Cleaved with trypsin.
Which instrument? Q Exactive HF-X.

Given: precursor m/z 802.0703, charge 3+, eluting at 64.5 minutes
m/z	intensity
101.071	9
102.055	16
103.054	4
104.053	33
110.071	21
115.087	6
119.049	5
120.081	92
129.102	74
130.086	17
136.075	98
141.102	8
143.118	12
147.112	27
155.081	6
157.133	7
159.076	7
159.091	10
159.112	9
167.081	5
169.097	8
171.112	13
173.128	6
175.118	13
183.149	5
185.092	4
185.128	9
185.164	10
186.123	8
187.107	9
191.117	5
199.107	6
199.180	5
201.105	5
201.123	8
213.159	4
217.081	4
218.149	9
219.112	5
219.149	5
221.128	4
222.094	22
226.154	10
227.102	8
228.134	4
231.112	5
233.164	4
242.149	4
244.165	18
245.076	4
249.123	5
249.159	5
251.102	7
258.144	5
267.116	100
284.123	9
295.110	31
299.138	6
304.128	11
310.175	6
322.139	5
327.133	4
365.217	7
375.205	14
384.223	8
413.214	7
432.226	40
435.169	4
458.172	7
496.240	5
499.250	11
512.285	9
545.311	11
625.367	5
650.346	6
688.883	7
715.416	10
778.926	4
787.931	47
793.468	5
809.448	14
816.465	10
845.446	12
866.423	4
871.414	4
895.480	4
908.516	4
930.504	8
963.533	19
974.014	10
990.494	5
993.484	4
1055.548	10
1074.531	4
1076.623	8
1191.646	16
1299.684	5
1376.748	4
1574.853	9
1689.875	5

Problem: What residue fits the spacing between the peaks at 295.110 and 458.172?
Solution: Gap of 163.062 observed, consistent with residue mass 163.063 for tyrosine (Y).

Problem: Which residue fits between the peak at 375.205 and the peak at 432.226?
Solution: The match is glycine (G): gap 57.021, residue mass 57.021.

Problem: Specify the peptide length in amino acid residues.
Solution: The peptide is 21 residues long.

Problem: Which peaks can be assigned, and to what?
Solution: a2 (267.116), immonium Y (136.075), immonium F (120.081), y1-H2O (129.102), y14++ (787.931), y4 (432.226), immonium M (104.053), b2 (295.110), y1 (147.112), y9 (963.533), y1-NH3 (130.086), y11 (1191.646), y3 (375.205), AV internal (171.112), AV-CO internal (143.118), y15++ (845.446), YSA-H2O internal (304.128), y5 (545.311), DPTK[+57.0215] internal (499.250), y8 (816.465), y7 (715.416), y18++ (974.014), y19++ (1055.548), y14 (1574.853), y17++ (930.504), PTK[+57.0215] internal (384.223), y10 (1076.623), YS internal (251.102), SA internal (159.076), y12++ (688.883), b3 (458.172), YY-CO internal (299.138), GP internal (155.081), PT internal (199.107), SAV internal (258.144), FT internal (249.123), YSA internal (322.139), y15 (1689.875), FT-H2O internal (231.112), y12 (1376.748), YY internal (327.133), FT-CO internal (221.128), y14-H2O++ (778.926)

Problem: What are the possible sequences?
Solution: MYYSAVDPTK[+57.0215]DIFTGLIGPMK, 0.90